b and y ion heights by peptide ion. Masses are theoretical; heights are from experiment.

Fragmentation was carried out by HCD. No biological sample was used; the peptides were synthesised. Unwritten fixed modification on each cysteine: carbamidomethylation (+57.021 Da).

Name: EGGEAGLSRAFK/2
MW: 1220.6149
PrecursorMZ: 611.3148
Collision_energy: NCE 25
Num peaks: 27
147.113 298 y1
187.071 273 b2
244.093 135 b3
294.181 181 y2
365.218 70 y3
373.135 230 b4
389.732 20 y7++
425.251 183 y8++
444.173 124 b5
464.728 30 b10++
489.772 114 y9++
501.194 67 b6
518.283 329 y10++
521.319 93 y4
538.262 68 b11++
546.793 544 y11++
608.352 453 y5
614.278 67 b7
721.436 169 y6
778.457 999 y7
849.494 752 y8
857.411 51 b9
928.448 218 b10
978.537 64 y9
1035.558 75 y10
1075.517 350 b11
1092.580 20 y11

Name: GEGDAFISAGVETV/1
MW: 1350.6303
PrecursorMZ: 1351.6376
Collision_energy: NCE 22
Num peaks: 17
348.177 52 y3
359.120 14 b4
430.157 28 b5
575.304 117 y6
577.225 106 b6
662.336 965 y7
690.309 541 b7
775.420 393 y8
777.341 361 b8
848.378 595 b9
905.400 217 b10
922.488 172 y9
993.525 76 y10
1004.468 999 b11
1133.511 832 b12
1165.573 76 y12
1234.559 568 b13

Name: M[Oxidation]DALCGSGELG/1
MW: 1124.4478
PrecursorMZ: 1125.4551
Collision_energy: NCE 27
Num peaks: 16
189.123 19 y2
263.070 346 b2
334.107 953 b3
375.187 25 y4
447.191 692 b4
462.219 48 y5
519.241 126 y6
607.221 604 b5
664.243 201 b6
679.272 999 y7
751.275 372 b7
792.356 300 y8
808.296 163 b8
863.393 55 y9
937.339 949 b9
1050.423 522 b10

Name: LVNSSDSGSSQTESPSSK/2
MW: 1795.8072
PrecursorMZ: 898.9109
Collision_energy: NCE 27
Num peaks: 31
147.113 50 y1
213.160 448 b2
234.145 100 y2
321.177 62 y3
327.203 376 b3
414.235 160 b4
418.230 999 y4
501.267 44 b5
505.262 784 y5
616.294 190 b6
634.304 162 y6
692.297 62 y14++
703.326 102 b7
735.352 354 y7
735.813 48 y15++
760.347 44 b8
792.835 396 y16++
842.369 50 y17++
847.379 91 b9
863.411 150 y8
950.443 304 y9
1037.475 184 y10
1094.496 419 y11
1163.517 89 b12
1181.528 451 y12
1292.560 56 b13
1296.555 386 y13
1379.592 63 b14
1383.587 383 y14
1470.619 244 y15
1584.662 242 y16

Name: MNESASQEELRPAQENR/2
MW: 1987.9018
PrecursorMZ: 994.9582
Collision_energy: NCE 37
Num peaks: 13
175.119 415 y1
246.091 371 b2
289.162 701 y2
375.133 255 b3
418.204 49 y3
492.273 289 y8++
556.794 190 y9++
714.353 999 y6
807.895 390 y14++
872.416 49 y15++
983.538 78 y8
1275.563 183 b11
1700.754 46 b15

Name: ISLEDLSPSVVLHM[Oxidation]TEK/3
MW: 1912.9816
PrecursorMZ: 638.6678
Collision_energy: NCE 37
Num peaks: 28
147.113 111 y1
201.123 999 b2
276.155 36 y2
314.207 14 b3
377.203 80 y3
387.694 24 y6++
437.229 34 y7++
443.250 70 b4
486.763 37 y8++
524.238 179 y4
530.279 115 y9++
558.277 90 b5
578.805 433 y10++
622.321 162 y11++
661.297 351 y5
678.863 27 y12++
736.377 41 y13++
774.381 265 y6
800.898 24 y14++
855.446 20 b8
857.440 9 y15++
873.450 252 y7
972.518 84 y8
1041.546 17 b10
1059.550 89 y9
1156.603 400 y10
1243.635 124 y11
1356.719 12 y12